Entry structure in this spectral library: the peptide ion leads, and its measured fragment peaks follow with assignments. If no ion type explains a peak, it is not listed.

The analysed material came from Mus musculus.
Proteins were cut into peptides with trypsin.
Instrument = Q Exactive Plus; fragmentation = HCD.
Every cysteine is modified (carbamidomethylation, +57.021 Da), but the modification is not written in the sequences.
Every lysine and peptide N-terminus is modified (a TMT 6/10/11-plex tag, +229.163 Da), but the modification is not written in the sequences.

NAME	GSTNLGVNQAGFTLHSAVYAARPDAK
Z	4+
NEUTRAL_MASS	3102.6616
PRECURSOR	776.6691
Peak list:
101.071	8 [imm Q]
110.071	36 [imm H]
120.081	20 [imm F]
136.075	4 [imm Y]
157.097	5 [internal-GV]
177.102	4 [internal-GF-CO]
200.102	4 [internal-QA]
205.096	3 [internal-GF]
214.118	5 [internal-VN]
223.155	4 [internal-LH-CO]
225.097	11 [internal-HS]
230.169	27 [whole tag]
243.108	22 [internal-NQ]
251.149	8 [internal-LH]
271.139	5 [internal-GVN]
287.191	4 [b1]
288.133	7 [internal-GFT-H2O]
296.134	4 [internal-HSA]
306.143	7 [internal-GFT]
314.145	7 [internal-NQA]
371.166	3 [internal-NQAG]
374.223	5 [b2]
376.274	10 [y1]
377.181	3 [internal-AGFT]
395.202	4 [internal-HSAV]
447.311	48 [y2]
475.269	9 [b3]
505.612	13 [y12 3+]
560.818	9 [y8 2+]
589.312	61 [b4]
610.352	8 [y9 2+]
626.013	4 [y15 3+]
645.019	7 [y16 3+]
645.869	19 [y10 2+]
659.390	21 [y4]
668.697	3 [y17 3+]
674.401	12 [a5]
689.385	56 [y11 2+]
702.396	35 [b5]
742.386	4 [b6-NH3]
748.908	5 [y12-H2O 2+]
749.408	6 [y12-H2O 2+ M+1]
757.914	58 [y12 2+]
759.417	100 [b6]
772.413	6 [prec-NH3 4+]
772.665	7 [prec-NH3 4+ M+1]
814.457	22 [y13 2+]
830.488	13 [a7]
858.484	46 [b7]
864.979	27 [y14 2+]
938.514	10 [y15 2+]
939.013	15 [y15 2+ M+1]
967.023	35 [y16 2+]
972.525	23 [b8]
1002.540	20 [y17 2+]
1058.056	6 [y18-NH3 2+]
1100.582	6 [b9]
1120.631	9 [y8]
1123.594	5 [y19 2+]
1124.095	8 [y19 2+ M+1]
1171.622	5 [b10]
1219.696	3 [y9]
1228.642	6 [b11]
1290.732	6 [y10]
1377.765	12 [y11]
1514.820	6 [y12]
END
ID confidence: very high

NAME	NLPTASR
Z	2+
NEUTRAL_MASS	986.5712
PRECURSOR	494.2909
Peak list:
112.087	15 [imm R-NH3]
157.108	7 [y1-H2O]
158.092	41 [y1-NH3]
171.112	5 [internal-PT-CO]
175.118	100 [y1]
181.096	8 [internal-PT-H2O]
199.107	6 [internal-PT]
230.169	95 [whole tag]
244.140	3 [y2-H2O]
245.123	25 [y2-NH3]
252.133	10 [internal-PTA-H2O]
262.150	8 [y2]
270.143	7 [internal-PTA]
316.160	11 [y3-NH3]
316.217	16 [a1]
333.187	5 [y3]
344.212	79 [b1]
357.176	2 [internal-PTAS]
429.301	29 [a2]
434.234	2 [y4]
457.295	82 [b2]
485.285	28 [prec-H2O 2+]
485.781	14 [prec-NH3 2+]
514.259	16 [y5-NH3]
531.286	31 [y5]
627.342	2 [y6-NH3]
627.397	5 [a4]
637.385	14 [b4-H2O]
644.370	13 [y6]
655.396	29 [b4]
698.435	9 [a5]
708.418	5 [b5-H2O]
726.431	18 [b5]
END
ID confidence: very high

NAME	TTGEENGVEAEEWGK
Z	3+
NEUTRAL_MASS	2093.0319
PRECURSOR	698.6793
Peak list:
102.055	19 [imm E]
159.091	52 [imm W]
230.169	39 [whole tag]
301.677	12 [y3-NH3 2+]
312.116	6 [internal-EAE-H2O]
330.128	6 [internal-EAE]
331.216	7 [b1]
376.274	31 [y1]
432.263	9 [b2]
433.295	100 [y2]
489.282	7 [b3]
590.332	5 [a4]
618.326	21 [b4]
619.373	48 [y3]
730.410	5 [y4-H2O]
747.367	20 [b5]
748.421	17 [y4]
861.407	9 [b6]
877.456	8 [y5]
900.421	6 [b7-H2O]
918.431	43 [b7]
948.495	6 [y6]
989.501	7 [a8]
1017.499	14 [b8]
1077.543	4 [y7]
1146.539	8 [b9]
END
ID confidence: very high

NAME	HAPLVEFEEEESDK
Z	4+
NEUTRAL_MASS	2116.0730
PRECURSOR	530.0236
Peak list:
102.055	95 [imm E]
110.071	9 [imm H]
120.080	82 [imm F]
219.636	6 [b2 2+]
230.169	57 [whole tag]
246.154	5 [y2 2+]
268.162	36 [b3 2+]
289.669	5 [y3 2+]
324.703	62 [b4 2+]
367.227	27 [b1]
374.237	37 [b5 2+]
376.274	100 [y1]
406.158	8 [internal-EFE]
410.269	5 [a2]
438.264	74 [b2]
438.758	80 [b6 2+]
491.300	43 [y2]
512.293	26 [b7 2+]
576.813	9 [b8 2+]
578.332	61 [y3]
620.404	7 [a4]
641.334	4 [b9 2+]
648.400	43 [b4]
689.364	9 [y4-H2O]
707.373	15 [y4]
719.472	8 [a5]
747.467	24 [b5]
876.508	33 [b6]
END
ID confidence: very high

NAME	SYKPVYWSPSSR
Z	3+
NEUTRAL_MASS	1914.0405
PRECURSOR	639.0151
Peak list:
112.087	7 [imm R-NH3]
136.075	10 [imm Y]
158.092	11 [y1-NH3]
159.091	13 [imm W]
175.118	54 [y1]
230.169	100 [whole tag]
245.123	6 [y2-NH3]
262.150	6 [y2]
289.205	10 [a1]
317.201	22 [b1]
331.171	19 [y3-H2O]
419.263	32 [b3 2+]
429.207	12 [y4-NH3]
446.234	11 [y4]
452.269	6 [a2]
467.789	3 [b4 2+]
480.263	8 [b2]
516.239	7 [y5-NH3]
517.324	31 [b5 2+]
533.266	13 [y5]
598.854	31 [b6 2+]
633.014	9 [prec-H2O 3+]
691.893	11 [b7 2+]
718.394	7 [y10 2+]
719.344	13 [y6]
735.411	18 [b8 2+]
837.516	5 [b3]
882.403	14 [y7]
981.466	5 [y8]
1078.523	24 [y9]
END
ID confidence: very high

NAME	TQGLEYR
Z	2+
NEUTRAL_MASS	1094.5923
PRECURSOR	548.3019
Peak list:
101.070	5 [imm Q]
102.054	6 [imm E]
112.086	6 [imm R-NH3]
136.074	79 [imm Y]
158.091	25 [y1-NH3]
175.119	53 [y1]
230.170	100 [whole tag]
303.221	7 [a1]
320.172	7 [y2-H2O]
321.155	17 [y2-NH3]
331.217	13 [b1]
338.181	74 [y2]
459.275	9 [b2]
516.295	31 [b3]
601.387	14 [a4]
629.380	18 [b4]
637.329	6 [y5]
730.431	11 [a5]
758.422	37 [b5]
765.388	4 [y6]
END
ID confidence: very high